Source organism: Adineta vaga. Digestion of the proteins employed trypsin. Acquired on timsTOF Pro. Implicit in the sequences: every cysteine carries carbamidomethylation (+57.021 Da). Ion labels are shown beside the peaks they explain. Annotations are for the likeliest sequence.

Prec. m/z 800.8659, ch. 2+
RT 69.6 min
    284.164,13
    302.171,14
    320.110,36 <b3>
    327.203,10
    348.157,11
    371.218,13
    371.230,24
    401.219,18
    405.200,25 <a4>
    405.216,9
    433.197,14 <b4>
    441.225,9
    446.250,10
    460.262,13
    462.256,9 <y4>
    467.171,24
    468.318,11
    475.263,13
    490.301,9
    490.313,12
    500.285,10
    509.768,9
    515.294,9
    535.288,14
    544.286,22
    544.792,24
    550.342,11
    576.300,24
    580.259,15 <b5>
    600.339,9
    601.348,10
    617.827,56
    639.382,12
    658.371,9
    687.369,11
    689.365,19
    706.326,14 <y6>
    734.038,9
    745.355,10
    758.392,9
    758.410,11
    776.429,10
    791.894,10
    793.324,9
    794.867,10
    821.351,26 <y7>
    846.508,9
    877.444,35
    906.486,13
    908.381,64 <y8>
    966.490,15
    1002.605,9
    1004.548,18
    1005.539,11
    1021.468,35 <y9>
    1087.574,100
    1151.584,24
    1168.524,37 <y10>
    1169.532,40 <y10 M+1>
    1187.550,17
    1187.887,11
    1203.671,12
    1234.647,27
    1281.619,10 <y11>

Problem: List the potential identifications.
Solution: MGMIFLSDEDTDVK (confidence 99%)

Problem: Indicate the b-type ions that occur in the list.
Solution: b3, b4 and b5.

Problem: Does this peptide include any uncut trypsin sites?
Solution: Missed sites: 0.

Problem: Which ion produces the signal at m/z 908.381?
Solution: It is y8 at m/z 908.381: the last 8 residues (SDEDTDVK), charge 1+.

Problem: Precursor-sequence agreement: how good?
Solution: By calculation the m/z is 800.8653, which means an error of +0.7 ppm.